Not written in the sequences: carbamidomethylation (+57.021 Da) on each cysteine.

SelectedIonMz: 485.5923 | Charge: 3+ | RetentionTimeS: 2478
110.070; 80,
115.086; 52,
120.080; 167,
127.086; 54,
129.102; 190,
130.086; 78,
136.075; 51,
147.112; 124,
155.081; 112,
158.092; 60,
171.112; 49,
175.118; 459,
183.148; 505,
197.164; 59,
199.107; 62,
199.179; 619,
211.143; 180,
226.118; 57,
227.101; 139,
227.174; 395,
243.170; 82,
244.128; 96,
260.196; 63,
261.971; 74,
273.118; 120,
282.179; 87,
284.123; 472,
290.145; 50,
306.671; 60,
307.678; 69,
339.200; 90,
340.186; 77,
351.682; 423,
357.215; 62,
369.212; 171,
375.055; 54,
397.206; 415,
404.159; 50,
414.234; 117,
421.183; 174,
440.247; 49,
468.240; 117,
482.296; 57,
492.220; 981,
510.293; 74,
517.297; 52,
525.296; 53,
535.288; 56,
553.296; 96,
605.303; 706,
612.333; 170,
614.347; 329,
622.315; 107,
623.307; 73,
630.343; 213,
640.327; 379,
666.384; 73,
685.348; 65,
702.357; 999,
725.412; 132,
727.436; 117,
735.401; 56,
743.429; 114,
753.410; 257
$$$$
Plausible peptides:
1. DKLGPEIPLAMDR (prob. 0.98)
Modifications: none | Mass error: -3.3 ppm | Protein's organism: Homo sapiens | Precursor neutral mass: 1453.755 Da
Fragment assignments:
  127.09 int GP-28
  155.08 int GP
  158.09 y1-17
  171.11 int LG
  175.12 y1
  183.15 int IP-28
  199.11 b4-17^2
  211.14 int IP
  226.12 b2-18
  227.10 b2-17
  244.13 b2
  273.12 y2-17
  282.18 int PLA
  284.12 int GPE
  290.15 y2
  339.20 b3-18
  340.19 b3-17
  351.68 y6^2
  357.22 b3
  397.21 b4-17
  404.16 y3-17
  414.23 b4
  421.18 y3
  492.22 y4
  605.30 y5
  612.33 a6
  622.32 b6-18
  623.31 b6-17
  640.33 b6
  702.36 y6
  725.41 a7
  735.40 b7-18
  753.41 b7

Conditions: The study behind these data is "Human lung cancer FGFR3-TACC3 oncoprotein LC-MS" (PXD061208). The sample analysed here came from Homo sapiens. The study looks for interaction partners that may mediate oncogenesis driven by the FGFR3-TACC3 fusion in lung cancer. FLAG immunoprecipitates from A549 cells expressing FGFR3 or one of two FGFR3-TACC3 fusion variants (FTS, FTL) were analysed by label-free quantitative proteomics. Conditions of this sample: strain: A549; material: cell lysate immunoprecipitate; genotype: FGFR3 overexpression; extract: anti-FLAG immunoprecipitation. Digestion: trypsin. Instrument used: Orbitrap Exploris 480. Fragmentation used: HCD.